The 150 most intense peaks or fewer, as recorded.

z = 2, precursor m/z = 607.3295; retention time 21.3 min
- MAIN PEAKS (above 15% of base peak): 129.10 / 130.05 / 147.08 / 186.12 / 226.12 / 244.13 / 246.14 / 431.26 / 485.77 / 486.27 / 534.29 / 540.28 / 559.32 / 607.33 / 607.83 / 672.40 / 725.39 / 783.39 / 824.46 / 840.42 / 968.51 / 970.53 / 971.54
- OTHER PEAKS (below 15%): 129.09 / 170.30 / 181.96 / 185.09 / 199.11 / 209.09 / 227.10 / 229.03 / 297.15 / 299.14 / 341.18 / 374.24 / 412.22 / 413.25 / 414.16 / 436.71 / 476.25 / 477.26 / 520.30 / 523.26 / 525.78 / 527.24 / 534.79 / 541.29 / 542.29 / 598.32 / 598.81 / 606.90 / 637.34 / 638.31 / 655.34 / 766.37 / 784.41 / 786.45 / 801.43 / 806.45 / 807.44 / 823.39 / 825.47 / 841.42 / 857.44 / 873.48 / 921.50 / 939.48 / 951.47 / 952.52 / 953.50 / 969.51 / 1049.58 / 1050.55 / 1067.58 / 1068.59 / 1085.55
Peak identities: 130.05 -> y1-NH3; 147.08 -> y1; 185.09 -> internal PS; 186.12 -> internal GK; 226.12 -> b2-H2O; 227.10 -> b2-NH3; 244.13 -> b2; 246.14 -> y2; 299.14 -> internal PSN; 341.18 -> b3; 374.24 -> y3; 412.22 -> internal PSNL; 413.25 -> y4-H2O; 414.16 -> internal DPSN; 431.26 -> y4; 476.25 -> b9-NH3 2+; 477.26 -> y9-NH3 2+; 485.77 -> y9 2+; 486.27 -> y9 2+ iso1; 525.78 -> b10-NH3 2+; 534.29 -> b10 2+; 534.79 -> b10 2+ iso1; 540.28 -> internal PSNLQ; 542.29 -> y5-NH3; 559.32 -> y5; 598.32 -> precursor-H2O 2+; 598.81 -> precursor-NH3 2+; 607.33 -> precursor 2+; 607.83 -> precursor 2+ iso1; 637.34 -> b6-H2O; 638.31 -> b6-NH3; 655.34 -> b6; 672.40 -> y6; 766.37 -> b7-NH3; 783.39 -> b7; 786.45 -> y7; 823.39 -> b8-NH3; 840.42 -> b8; 841.42 -> b8 iso1; 873.48 -> y8; 952.52 -> y9-H2O; 953.50 -> y9-NH3; 968.51 -> b9; 969.51 -> b9 iso1; 970.53 -> y9; 1049.58 -> b10-H2O; 1050.55 -> b10-NH3; 1067.58 -> b10; 1068.59 -> b10 iso1; 1085.55 -> y10
Call: KDPSNLQGKVQ - 99%
Mods: none | Monoisotopic mass: 1212.6463 Da | Precursor mass error: -1.5 ppm | Cleavages seen: 10 of 10 | From protein: Spectrin alpha chain, non-erythrocytic 1 (SPTAN1, Q13813) | Location: 602-612 | Organism: Homo sapiens | Observed mass: 1212.644 Da | Stretches of unproven order: none

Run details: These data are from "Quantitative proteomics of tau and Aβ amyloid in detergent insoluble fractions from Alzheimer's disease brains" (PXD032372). The origin of the sample is Homo sapiens. Conditions of this sample: material: frontal cortex; clinical group: Alzheimer's disease. Proteins were subjected to digestion with Lys-N. Spectra from Orbitrap Eclipse, fragmentation method HCD.